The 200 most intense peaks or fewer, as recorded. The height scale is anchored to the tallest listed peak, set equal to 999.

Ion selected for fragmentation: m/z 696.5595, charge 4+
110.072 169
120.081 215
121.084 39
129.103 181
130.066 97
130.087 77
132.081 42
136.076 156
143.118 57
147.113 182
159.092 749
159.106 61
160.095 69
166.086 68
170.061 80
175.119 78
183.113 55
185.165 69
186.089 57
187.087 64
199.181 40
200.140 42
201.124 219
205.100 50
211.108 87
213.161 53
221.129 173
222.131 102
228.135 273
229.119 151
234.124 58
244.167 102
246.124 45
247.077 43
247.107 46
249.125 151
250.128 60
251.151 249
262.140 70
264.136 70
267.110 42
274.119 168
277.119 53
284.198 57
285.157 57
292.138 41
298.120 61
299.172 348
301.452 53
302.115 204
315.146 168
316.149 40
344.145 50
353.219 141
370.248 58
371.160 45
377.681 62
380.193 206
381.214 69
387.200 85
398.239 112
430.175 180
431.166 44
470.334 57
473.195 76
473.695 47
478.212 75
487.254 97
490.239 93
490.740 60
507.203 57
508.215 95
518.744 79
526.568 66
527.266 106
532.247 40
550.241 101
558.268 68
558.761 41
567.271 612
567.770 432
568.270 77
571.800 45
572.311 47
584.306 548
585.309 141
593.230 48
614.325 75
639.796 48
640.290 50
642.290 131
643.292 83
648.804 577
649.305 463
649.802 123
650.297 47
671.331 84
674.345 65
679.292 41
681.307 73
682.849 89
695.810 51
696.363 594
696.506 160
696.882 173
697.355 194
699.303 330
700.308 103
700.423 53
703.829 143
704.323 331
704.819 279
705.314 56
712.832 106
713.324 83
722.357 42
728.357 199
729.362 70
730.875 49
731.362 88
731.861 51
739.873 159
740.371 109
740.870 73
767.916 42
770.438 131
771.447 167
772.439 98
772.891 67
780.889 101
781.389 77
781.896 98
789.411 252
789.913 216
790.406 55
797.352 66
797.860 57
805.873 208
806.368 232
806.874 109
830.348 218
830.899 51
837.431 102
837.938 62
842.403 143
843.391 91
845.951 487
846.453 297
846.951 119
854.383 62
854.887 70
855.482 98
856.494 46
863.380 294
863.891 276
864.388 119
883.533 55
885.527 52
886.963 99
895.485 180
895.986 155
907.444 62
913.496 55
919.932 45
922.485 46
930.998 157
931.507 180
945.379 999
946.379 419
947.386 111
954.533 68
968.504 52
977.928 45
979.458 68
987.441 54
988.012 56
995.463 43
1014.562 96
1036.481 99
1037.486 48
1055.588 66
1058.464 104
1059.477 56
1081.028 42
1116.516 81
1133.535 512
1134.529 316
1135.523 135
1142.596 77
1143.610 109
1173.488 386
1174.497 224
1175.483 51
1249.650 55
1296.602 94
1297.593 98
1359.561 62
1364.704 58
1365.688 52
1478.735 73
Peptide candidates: {"LHEFDGMDIDWQYPGHNGSPPQDK": 0.99}
Mods: none; Monoisotopic mass: 2782.2082 Da; Error: +0.3 ppm; Matched intensity: 58%; Backbone bonds with an ion: 21 of 23; Protein: chitinase (chia.1, Q7ZVF1)
Peak annotations:
mz,ion
945.379,b8
159.092,immonium W
567.271,y11^2
648.804,y12^2
584.306,y5
1133.535,y11
649.305,y12^2 M+1
567.770,y11^2 M+1
946.379,b8 M+1
1173.488,b10
704.323,y13-17^2
699.303,b6
1134.529,y11 M+1
863.380,y15^2
704.819,y13-17^2 M+1
251.151,b2
806.368,y14^2 M+1
1174.497,b10 M+1
201.124,internal DI-28
830.348,b7
120.081,immonium F
805.873,y14^2
380.193,b3
302.115,internal DW
728.357,y7
147.113,y1
129.103,y1-18
430.175,internal DWQ
110.072,immonium H
274.119,internal DW-28
315.146,internal WQ
136.076,immonium Y
229.119,internal DI
249.125,internal EF-28
703.829,y13-18^2
842.403,y8
585.309,y5 M+1
1135.523,y11 M+2
642.290,b5
649.802,y12^2 M+2
947.386,b8 M+2
806.874,y14^2 M+2
712.832,y13^2
527.266,b4
1058.464,b9
700.308,b6 M+1
550.241,internal PGHNGS
1036.481,y10
487.254,y4
1296.602,y12
490.239,y9^2
671.331,y6
643.292,b5 M+1
1116.516,y11-17
518.744,y10^2
568.270,y11^2 M+2
130.087,y1-17
473.195,b8^2
478.212,internal WQY
681.307,b6-18
264.136,b4^2
729.362,y7 M+1
854.887,y15-18^2 M+1
262.140,y2
160.095,immonium W M+1
979.458,y9
558.268,y11-18^2
797.352,y14-17^2
187.087,y3-17^2
1359.561,b11
854.383,y15-18^2
490.740,y9^2 M+1
250.128,internal EF-28 M+1
797.860,y14-17^2 M+1
1059.477,b9 M+1
277.119,internal EF
640.290,y12-17^2
344.145,internal DID
639.796,y12-18^2
1037.486,y10 M+1
473.695,b8^2 M+1
919.932,y16^2
247.077,internal MD
267.110,internal HE
558.761,y11-17^2
316.149,internal WQ M+1
121.084,immonium F M+1

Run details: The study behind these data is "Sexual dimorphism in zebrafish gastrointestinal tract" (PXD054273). Biological source: Danio rerio. Sample details: material: gastrointestinal tract. Peptides were produced with trypsin as the protease. The mass spectrometer used was Q Exactive HF, with HCD as the fragmentation method.